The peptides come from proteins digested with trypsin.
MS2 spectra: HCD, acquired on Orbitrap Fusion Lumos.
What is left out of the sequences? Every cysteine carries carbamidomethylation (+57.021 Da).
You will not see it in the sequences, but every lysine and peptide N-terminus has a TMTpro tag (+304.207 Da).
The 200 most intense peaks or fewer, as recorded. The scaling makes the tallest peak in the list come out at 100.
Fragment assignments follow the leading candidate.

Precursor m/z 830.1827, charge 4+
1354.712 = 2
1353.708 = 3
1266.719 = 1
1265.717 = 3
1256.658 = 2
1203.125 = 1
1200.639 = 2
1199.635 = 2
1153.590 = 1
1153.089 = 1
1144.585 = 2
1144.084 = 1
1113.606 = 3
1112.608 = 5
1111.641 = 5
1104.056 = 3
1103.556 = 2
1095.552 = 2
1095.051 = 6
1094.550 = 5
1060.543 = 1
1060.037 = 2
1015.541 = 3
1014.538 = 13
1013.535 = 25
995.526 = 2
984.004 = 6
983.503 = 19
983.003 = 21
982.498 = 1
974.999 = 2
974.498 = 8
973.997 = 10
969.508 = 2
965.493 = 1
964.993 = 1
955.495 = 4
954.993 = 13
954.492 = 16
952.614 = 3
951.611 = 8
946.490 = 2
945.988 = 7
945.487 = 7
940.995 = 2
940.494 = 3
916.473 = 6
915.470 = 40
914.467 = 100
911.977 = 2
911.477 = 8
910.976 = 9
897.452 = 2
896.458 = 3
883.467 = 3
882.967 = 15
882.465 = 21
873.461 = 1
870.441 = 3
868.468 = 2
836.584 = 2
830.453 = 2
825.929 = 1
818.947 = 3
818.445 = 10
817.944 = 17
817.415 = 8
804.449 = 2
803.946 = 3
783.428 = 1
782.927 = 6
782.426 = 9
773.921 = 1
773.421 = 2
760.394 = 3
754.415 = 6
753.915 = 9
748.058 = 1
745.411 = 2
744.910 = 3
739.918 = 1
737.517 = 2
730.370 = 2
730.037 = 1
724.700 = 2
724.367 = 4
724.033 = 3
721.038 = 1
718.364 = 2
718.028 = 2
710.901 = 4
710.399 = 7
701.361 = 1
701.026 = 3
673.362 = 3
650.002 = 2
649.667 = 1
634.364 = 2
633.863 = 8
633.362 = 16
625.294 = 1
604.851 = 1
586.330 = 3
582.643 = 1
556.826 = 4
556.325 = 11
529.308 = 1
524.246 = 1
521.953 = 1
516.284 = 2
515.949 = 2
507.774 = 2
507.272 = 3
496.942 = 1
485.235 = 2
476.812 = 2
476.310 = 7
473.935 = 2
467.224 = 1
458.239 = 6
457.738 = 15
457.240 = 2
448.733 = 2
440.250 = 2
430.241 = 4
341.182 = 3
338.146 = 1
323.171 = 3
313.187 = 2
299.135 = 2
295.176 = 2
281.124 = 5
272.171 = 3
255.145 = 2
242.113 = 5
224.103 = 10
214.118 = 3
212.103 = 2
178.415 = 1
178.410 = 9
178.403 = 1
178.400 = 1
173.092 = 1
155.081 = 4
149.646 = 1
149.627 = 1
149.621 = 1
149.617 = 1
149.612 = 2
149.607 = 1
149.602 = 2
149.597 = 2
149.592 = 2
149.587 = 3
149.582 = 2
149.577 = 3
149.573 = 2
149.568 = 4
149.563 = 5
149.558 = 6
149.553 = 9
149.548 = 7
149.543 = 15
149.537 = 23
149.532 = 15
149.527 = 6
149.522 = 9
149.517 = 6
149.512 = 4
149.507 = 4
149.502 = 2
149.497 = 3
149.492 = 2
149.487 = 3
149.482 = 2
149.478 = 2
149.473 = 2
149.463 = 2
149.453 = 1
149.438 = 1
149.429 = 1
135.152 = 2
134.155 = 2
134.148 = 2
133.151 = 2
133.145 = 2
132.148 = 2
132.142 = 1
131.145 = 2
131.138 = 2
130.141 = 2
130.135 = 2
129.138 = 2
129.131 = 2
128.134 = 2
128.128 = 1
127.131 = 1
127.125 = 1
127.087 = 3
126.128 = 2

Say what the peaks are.
tag reporter 126.128
int PG-CO 127.087
tag reporter 127.125
tag reporter 127.131
tag reporter 128.128
tag reporter 128.134
tag reporter 129.131
tag reporter 129.138
tag reporter 130.135
tag reporter 130.141
tag reporter 131.138
tag reporter 131.145
tag reporter 132.142
tag reporter 132.148
tag reporter 133.145
tag reporter 133.151
tag reporter 134.148
tag reporter 134.155
tag reporter 135.152
int PG 155.081
int GPG 212.103
int GVG 214.118
int PGS-H2O 224.103
int PGS 242.113
y2-NH3 255.145
y2 272.171
int GPGS 299.135
int PGSV 341.182
y4 430.241
int PGSVV 440.250
y10-H2O^2 448.733
y10^2 457.738
y10^2 iso1 458.239
b3^2 476.310
b3^2 iso1 476.812
int PGSSGV 485.235
y11^2 507.272
y11^2 iso1 507.774
y5 529.308
b4^2 556.325
b4^2 iso1 556.826
y6 586.330
b5^2 604.851
b6^2 633.362
b6^2 iso1 633.863
b6^2 iso2 634.364
y7 673.362
b8^2 710.399
b8^2 iso1 710.901
b1 737.517
b9-H2O^2 744.910
b9-H2O^2 iso1 745.411
b9^2 753.915
b9^2 iso1 754.415
y8 760.394
b10-H2O^2 773.421
b10-H2O^2 iso1 773.921
b10^2 782.426
b10^2 iso1 782.927
b10^2 iso2 783.428
y9 817.415
b11^2 817.944
b11^2 iso1 818.445
b11^2 iso2 818.947
precursor-NH3^4 825.929
b2 836.584
b12-H2O^2 873.461
b12^2 882.465
b12^2 iso1 882.967
b12^2 iso2 883.467
y10-H2O 896.458
b13^2 910.976
b13^2 iso1 911.477
b13^2 iso2 911.977
y10 914.467
y10 iso1 915.470
y10 iso2 916.473
b14-H2O^2 945.487
b14-H2O^2 iso1 945.988
b14-H2O^2 iso2 946.490
b3 951.611
b3 iso1 952.614
b14^2 954.492
b14^2 iso1 954.993
b14^2 iso2 955.495
b15-H2O^2 973.997
b15-H2O^2 iso1 974.498
b15-H2O^2 iso2 974.999
b15^2 983.003
b15^2 iso1 983.503
b15^2 iso2 984.004
y11-H2O 995.526
y11 1013.535
y11 iso1 1014.538
y11 iso2 1015.541
b17^2 1060.037
b17^2 iso1 1060.543
b18-H2O^2 1094.550
b18-H2O^2 iso1 1095.051
b18-H2O^2 iso2 1095.552
b18^2 1103.556
b18^2 iso1 1104.056
b4 1111.641
y12 1112.608
y12 iso1 1113.606
b19-H2O^2 1144.084
b19-H2O^2 iso1 1144.585
b19^2 1153.089
b19^2 iso1 1153.590
y13 1199.635
y13 iso1 1200.639
y14 1256.658
b6 1265.717
b6 iso1 1266.719
y15 1353.708
y15 iso1 1354.712

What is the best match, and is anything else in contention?
KVDCPGPGSGAEGSGPGSVVPGSSGVGTPR
Confidence: very high